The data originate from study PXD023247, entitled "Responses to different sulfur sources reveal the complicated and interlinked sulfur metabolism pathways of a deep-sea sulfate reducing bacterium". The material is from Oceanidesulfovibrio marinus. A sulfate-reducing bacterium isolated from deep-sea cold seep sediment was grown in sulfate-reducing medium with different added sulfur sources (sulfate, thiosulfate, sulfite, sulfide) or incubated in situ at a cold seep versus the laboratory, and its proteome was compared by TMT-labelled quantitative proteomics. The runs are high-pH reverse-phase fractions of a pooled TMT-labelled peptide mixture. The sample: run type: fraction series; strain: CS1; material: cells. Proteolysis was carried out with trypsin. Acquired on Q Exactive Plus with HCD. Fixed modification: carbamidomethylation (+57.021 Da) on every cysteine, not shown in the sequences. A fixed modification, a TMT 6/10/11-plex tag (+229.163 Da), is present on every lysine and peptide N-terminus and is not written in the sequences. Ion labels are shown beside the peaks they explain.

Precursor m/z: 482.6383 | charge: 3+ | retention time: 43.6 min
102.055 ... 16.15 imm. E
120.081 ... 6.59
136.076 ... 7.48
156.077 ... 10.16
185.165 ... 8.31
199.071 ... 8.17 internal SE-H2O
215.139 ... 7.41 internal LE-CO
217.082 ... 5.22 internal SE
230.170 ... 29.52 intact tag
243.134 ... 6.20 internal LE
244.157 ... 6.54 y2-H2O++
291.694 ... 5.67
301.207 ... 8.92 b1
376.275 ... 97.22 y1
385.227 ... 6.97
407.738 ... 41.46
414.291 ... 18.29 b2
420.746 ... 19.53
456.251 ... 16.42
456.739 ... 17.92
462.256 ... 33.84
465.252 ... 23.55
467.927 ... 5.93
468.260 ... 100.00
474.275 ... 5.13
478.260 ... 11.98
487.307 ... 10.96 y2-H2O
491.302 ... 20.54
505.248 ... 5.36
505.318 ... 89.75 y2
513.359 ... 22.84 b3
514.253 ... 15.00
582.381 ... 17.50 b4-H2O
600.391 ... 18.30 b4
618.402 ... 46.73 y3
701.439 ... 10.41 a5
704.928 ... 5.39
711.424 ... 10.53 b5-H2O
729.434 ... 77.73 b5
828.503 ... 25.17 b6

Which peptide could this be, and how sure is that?
AIVSEVLEK
Probability: 0.99

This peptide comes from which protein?
endopeptidase La (E8L03_15900, A0ABX6NI45), residues 226 to 234 (other genes whose proteins hold it: 1).